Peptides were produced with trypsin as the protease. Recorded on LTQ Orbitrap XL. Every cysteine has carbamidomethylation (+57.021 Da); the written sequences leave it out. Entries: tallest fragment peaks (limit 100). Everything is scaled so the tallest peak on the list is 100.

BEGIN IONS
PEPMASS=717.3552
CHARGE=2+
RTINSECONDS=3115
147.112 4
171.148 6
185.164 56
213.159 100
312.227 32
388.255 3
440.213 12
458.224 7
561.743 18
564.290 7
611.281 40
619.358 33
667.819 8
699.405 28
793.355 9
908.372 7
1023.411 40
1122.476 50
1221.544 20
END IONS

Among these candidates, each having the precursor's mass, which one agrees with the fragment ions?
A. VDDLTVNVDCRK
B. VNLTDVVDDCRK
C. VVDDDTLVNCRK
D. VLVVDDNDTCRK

Choice D, VLVVDDNDTCRK.

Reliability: 99%
Peak assignments: 147.11 (y1), 185.16 (a2), 213.16 (b2), 312.23 (b3), 561.74 (y9++), 564.29 (y4), 611.28 (y10++), 667.82 (y11++), 793.36 (y6), 908.37 (y7), 1023.41 (y8), 1122.48 (y9), 1221.54 (y10)